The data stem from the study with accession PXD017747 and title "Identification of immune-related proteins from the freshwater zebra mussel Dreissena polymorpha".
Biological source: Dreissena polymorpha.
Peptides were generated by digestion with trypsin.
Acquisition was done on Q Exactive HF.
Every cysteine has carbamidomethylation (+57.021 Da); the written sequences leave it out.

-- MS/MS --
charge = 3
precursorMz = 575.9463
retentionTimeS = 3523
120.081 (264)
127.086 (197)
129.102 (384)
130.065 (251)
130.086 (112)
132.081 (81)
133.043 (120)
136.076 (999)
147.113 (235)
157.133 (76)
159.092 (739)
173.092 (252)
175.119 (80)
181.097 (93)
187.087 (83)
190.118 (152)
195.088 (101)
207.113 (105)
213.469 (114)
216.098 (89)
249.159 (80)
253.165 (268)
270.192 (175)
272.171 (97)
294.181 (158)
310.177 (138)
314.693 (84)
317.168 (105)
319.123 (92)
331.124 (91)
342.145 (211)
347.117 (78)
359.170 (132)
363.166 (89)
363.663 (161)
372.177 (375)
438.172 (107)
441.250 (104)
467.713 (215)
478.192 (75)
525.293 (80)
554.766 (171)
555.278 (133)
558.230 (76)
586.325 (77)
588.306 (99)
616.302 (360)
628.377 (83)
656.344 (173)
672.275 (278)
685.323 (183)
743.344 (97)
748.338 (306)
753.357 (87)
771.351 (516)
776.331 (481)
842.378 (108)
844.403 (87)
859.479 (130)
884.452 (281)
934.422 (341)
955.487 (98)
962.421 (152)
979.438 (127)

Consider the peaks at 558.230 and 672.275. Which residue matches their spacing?
The distance between the peaks is 114.045, which fits the residue mass of asparagine (N), 114.043.

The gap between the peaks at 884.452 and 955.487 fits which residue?
A residue mass of 71.037, that of alanine (A), matches the observed gap of 71.035.

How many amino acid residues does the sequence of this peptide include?
15 residues long.

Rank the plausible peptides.
AYGHENVALDTNFFK
Conf.: near certain

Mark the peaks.
136.076 imm Y | 129.102 y1-18 | 884.452 y7 | 672.275 b6 | 120.081 imm F | 147.113 y1 | 656.344 y5 | 294.181 y2 | 130.086 y1-17 | 842.378 b8 | 438.172 int. GHEN | 207.113 a2 | 441.250 y3 | 955.487 y8 | 331.124 int. DTN | 363.166 int. TNF | 753.357 y6-18 | 558.230 b5 | 478.192 int. DTNF

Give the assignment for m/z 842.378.
The ion at m/z 842.378 is b8, corresponding to the first 8 residues (AYGHENVA), charge 1+.